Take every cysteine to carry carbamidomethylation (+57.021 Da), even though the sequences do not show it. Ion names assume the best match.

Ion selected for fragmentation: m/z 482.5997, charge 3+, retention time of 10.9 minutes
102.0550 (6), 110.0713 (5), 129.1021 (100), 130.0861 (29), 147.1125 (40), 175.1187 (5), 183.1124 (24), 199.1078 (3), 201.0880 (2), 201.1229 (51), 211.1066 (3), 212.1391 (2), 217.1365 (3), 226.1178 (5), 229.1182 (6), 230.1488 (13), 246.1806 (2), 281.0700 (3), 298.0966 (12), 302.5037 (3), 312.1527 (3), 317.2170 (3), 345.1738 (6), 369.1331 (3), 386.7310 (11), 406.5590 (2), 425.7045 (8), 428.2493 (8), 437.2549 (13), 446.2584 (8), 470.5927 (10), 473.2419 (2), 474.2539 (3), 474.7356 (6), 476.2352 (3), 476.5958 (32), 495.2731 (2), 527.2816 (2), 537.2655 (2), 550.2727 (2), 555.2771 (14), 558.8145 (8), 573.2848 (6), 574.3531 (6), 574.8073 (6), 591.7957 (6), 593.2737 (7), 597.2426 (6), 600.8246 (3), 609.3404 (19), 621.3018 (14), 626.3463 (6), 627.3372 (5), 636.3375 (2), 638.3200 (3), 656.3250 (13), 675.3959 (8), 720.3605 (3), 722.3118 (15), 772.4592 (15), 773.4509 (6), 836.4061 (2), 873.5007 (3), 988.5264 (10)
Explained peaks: [(129.10, "y1-H2O"), (201.12, "a2"), (147.11, "y1"), (476.60, "precursor-H2O^3"), (130.09, "y1-NH3"), (609.34, "y11^2"), (772.46, "y7"), (555.28, "b5-H2O"), (437.25, "y8^2"), (656.33, "b6-H2O"), (230.15, "int TK"), (386.73, "y7^2"), (988.53, "y9"), (446.26, "y4"), (675.40, "y6"), (428.25, "y4-H2O"), (558.81, "y10^2"), (574.35, "y5"), (626.35, "int PTKEAV"), (345.17, "int TKD"), (229.12, "b2"), (102.06, "a1"), (591.80, "b11-H2O^2"), (573.28, "b5"), (199.11, "int TP"), (211.11, "b2-H2O"), (317.22, "y3"), (312.15, "b3-H2O"), (600.82, "y11-NH3^2"), (873.50, "y8"), (406.56, "y11^3"), (212.14, "int TK-H2O"), (527.28, "int PTKEA"), (201.09, "int EA"), (246.18, "y2")]
Matches:
1. EVTKDTPTKEAVK [99%]
Modifications: none
Elemental formula: C62H108N16O23
Calculated monoisotopic mass: 1444.7773 Da
Precursor error: -0.0 ppm
Explained intensity: 73%
Bond coverage: 11 of 12
Organism: Nasonia vitripennis
Order not fixed by the main ion series: E1-V2

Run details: Sample origin: Nasonia vitripennis. The digestion used trypsin. Spectra from Q Exactive HF.